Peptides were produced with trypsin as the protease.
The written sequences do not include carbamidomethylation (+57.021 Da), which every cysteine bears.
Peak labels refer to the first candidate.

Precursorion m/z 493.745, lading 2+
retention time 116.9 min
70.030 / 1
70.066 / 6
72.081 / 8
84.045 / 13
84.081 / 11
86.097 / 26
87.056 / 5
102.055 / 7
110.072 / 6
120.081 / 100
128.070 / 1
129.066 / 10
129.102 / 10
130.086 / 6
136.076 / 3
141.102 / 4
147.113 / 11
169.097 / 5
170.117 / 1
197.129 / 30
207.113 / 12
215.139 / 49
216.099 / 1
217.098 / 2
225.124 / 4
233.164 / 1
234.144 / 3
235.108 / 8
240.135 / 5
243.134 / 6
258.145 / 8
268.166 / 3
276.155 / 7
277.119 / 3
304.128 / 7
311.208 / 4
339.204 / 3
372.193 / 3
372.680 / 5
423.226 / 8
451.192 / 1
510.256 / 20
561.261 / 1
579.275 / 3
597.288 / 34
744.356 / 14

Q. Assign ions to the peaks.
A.
m/z 147.113: y1 +K
m/z 276.155: y2 +E
m/z 423.226: y3 +F
m/z 510.256: y4 +S
m/z 597.288: y5 +S
m/z 744.356: y6 +F
m/z 372.680: y6++
m/z 243.134: b2 +EI
m/z 129.102: y1-H2O
m/z 130.086: y1-NH3
m/z 258.145: y2-H2O
m/z 579.275: y5-H2O
m/z 225.124: b2-H2O
m/z 372.193: b3-H2O
m/z 102.055: a1
m/z 215.139: a2
m/z 207.113: internal FS-CO
m/z 217.098: internal FS-H2O
m/z 235.108: internal FS
m/z 277.119: internal FE
m/z 84.045: imm(E-H2O)
m/z 84.081: imm(K-NH3)
m/z 86.097: imm(L/I)
m/z 120.081: imm(F)

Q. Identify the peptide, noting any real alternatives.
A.
1) EIFSSFEK (0.99)

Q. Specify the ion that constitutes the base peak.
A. m/z: 120.081 | Ion: imm(F) | Description: the immonium ion of phenylalanine

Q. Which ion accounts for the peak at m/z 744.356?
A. Peak at m/z 744.356, assigned y6: the last 6 residues (FSSFEK), charge 1+.